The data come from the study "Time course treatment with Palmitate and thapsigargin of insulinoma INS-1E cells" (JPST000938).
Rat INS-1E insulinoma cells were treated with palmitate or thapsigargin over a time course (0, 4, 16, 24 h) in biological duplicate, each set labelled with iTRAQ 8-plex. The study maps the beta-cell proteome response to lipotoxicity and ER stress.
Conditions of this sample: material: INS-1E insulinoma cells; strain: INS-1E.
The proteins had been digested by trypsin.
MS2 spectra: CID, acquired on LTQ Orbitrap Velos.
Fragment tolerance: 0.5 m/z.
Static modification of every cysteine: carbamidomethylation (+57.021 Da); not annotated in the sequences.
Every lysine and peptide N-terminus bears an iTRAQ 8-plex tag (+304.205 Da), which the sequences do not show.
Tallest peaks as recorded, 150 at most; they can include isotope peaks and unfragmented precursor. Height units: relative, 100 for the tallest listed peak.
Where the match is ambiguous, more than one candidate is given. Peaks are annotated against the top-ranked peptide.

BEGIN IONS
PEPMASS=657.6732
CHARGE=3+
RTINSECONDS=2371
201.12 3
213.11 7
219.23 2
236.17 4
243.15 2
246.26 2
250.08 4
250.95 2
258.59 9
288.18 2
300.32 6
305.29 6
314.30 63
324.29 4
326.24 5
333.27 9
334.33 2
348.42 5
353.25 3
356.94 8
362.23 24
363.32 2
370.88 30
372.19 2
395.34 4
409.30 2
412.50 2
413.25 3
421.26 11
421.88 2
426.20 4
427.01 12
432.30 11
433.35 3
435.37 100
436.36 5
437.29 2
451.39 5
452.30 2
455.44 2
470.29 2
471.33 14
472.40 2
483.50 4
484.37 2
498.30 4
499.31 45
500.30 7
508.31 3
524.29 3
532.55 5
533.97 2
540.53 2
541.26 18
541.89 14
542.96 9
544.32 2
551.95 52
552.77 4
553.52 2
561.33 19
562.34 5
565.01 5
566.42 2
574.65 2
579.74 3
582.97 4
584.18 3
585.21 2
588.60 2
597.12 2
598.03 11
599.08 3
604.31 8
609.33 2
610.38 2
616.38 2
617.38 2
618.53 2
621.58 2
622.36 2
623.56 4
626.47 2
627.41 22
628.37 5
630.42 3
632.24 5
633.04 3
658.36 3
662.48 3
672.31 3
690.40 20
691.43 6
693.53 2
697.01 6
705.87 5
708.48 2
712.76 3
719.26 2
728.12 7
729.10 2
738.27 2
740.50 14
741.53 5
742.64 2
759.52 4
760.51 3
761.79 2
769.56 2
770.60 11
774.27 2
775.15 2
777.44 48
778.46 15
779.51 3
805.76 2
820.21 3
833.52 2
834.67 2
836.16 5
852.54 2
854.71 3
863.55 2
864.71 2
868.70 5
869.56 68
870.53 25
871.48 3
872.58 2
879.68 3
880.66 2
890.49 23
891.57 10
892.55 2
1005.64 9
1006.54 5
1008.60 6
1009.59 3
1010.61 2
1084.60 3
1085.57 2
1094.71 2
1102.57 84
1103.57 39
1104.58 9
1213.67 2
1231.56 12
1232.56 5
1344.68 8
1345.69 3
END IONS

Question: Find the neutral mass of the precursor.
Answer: Neutral mass: 1969.998 Da; formula: (m/z − 1.00728) × 3.

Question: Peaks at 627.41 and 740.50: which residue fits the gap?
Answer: The gap comes to 113.09. The residue that fits is leucine or isoleucine (L/I), residue mass 113.08.

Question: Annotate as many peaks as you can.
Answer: 333.27 y3 +SAR | 432.30 y4 +V | 561.33 y5 +E | 690.40 y6 +E | 777.44 y7 +S | 890.49 y8 +L | 1005.64 y9 +D | 1102.57 y10 +P | 551.95 y10^2 | 1231.56 y11 +E | 1344.68 y12 +L | 362.23 b1 +G | 499.31 b2 +H | 627.41 b3 +Q | 314.30 b3^2 | 740.50 b4 +L | 370.88 b4^2 | 869.56 b5 +E | 435.37 b5^2 | 541.26 b7^2 +PD | 598.03 b8^2 +L | 705.87 b10^2 +SE | 770.60 b11^2 +E | 863.55 b13^2 +VS | 471.33 a2 | 363.32 b1 isotope | 433.35 y4 isotope | 500.30 b2 isotope | 562.34 y5 isotope | 628.37 b3 isotope | 691.43 y6 isotope | 741.53 b4 isotope | 778.46 y7 isotope | 870.53 b5 isotope | 891.57 y8 isotope | 1006.54 y9 isotope | 1103.57 y10 isotope | 1232.56 y11 isotope | 1345.69 y12 isotope

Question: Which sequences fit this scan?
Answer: GHQLEPDLSEEVSAR
Confidence: near certain

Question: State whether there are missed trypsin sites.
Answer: Missed cleavages: none.